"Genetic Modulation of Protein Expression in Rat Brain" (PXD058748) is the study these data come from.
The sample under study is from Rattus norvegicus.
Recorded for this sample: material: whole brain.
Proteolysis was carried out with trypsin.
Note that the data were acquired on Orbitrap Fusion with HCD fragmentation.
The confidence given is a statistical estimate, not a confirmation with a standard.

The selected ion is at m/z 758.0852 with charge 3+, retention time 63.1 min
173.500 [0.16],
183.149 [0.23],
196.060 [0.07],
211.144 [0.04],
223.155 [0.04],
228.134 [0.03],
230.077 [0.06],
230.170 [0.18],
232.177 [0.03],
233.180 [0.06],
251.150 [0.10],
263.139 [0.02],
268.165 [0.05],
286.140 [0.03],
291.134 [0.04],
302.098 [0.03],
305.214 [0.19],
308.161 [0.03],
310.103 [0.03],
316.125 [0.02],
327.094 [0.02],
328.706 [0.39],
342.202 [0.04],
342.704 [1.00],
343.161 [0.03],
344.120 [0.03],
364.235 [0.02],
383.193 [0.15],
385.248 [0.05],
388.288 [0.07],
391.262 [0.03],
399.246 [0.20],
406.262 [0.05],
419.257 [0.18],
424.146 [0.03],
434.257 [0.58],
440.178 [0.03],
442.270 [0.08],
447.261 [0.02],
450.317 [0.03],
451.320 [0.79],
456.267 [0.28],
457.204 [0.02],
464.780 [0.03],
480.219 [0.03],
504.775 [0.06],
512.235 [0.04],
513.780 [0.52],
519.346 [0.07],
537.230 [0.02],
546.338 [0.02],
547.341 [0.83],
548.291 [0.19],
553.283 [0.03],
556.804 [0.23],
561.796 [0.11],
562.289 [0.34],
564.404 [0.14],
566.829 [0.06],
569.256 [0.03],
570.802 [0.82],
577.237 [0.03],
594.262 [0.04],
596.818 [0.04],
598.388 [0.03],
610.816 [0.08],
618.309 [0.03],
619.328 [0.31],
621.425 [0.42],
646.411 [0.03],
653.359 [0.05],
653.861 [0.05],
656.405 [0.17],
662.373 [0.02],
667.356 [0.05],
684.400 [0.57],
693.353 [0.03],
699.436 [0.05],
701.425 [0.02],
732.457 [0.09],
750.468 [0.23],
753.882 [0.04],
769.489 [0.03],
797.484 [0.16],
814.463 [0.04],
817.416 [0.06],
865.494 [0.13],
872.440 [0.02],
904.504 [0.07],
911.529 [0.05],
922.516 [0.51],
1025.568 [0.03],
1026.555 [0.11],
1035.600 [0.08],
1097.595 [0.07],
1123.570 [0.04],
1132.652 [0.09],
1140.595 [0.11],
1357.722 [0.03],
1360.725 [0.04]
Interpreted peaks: {"y1": 451.32, "y2": 564.40, "y3": 621.43, "y4": 750.47, "y5": 865.49, "y6": 922.52, "y7": 1035.60, "y8": 1132.65, "y8++": 566.83, "b1": 434.26, "b2": 547.34, "b3": 684.40, "b3++": 342.70, "b4": 797.48, "b4++": 399.25, "b5": 911.53, "b5++": 456.27, "b6": 1026.56, "b6++": 513.78, "b7": 1140.60, "b7++": 570.80, "b8++": 619.33, "y4-H2O": 732.46, "y6-H2O": 904.50, "b5-H2O++": 447.26, "b6-H2O++": 504.78, "b7-NH3": 1123.57, "b7-H2O++": 561.80, "b7-NH3++": 562.29, "b8-NH3++": 610.82, "b9-NH3++": 667.36, "b12-H2O++": 817.42, "a1": 406.26, "a2": 519.35, "a3": 656.41, "a4": 769.49, "internal PL-CO": 183.15, "internal PL": 211.14, "internal LH-CO": 223.16, "internal LN": 228.13, "internal ND": 230.08, "internal LH": 251.15, "internal PLG": 268.17, "internal LGD": 286.14, "internal GDE": 302.10, "internal LND": 343.16, "internal NDN": 344.12, "internal LHL": 364.24, "internal PLGD": 383.19, "internal LNDN": 457.20, "internal HLND": 480.22, "internal PLGDE": 512.24, "internal PLGDEG": 569.26, "whole tag": 305.21}
Peptide candidates: {"[+304.2071]-ELHLNDNPLGDEGLK[+304.2071]": "99%"}
Mods: a TMTpro tag on the N-terminus and a TMTpro tag on K15
Calculated monoisotopic mass: 2271.2356 Da
Precursor mass error: -0.8 ppm
Bonds covered: 14 of 14
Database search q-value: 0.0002
Source protein: Ribonuclease inhibitor (Rnh1, P29315)
Residues whose order the peaks leave open: none